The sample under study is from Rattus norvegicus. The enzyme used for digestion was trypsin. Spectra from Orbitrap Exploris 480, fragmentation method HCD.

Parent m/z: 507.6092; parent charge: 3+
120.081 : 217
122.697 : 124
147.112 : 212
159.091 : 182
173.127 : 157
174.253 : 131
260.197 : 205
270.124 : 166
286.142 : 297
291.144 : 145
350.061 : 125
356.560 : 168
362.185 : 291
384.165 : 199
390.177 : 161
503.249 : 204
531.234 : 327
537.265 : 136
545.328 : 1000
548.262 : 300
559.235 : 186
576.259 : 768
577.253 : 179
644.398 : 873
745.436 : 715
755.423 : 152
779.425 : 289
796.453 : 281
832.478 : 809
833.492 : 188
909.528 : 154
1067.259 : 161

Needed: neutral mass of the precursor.
M = (m/z − 1.00728) × 3 = 1519.806 Da.

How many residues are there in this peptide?
It has 15 residues.

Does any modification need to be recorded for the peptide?
The answer is no.

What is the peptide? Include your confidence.
WAGGGFLSTVGDLLK 99%

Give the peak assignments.
* 120.081 = Imm-F
* 147.112 = y1
* 159.091 = Imm-W
* 260.197 = y2
* 286.142 = int(GDL)
* 545.328 = y5
* 548.262 = a6
* 576.259 = b6
* 644.398 = y6
* 745.436 = y7
* 832.478 = y8

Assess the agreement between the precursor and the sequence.
Using the theoretical m/z of 507.6084, one obtains an error of +1.5 ppm.

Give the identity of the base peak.
The signal at m/z 545.328 is annotated y5: the last 5 residues (GDLLK), charge 1+.

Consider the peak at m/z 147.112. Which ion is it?
The ion observed at m/z 147.112 is y1. It represents the last residue (K), charge 1+.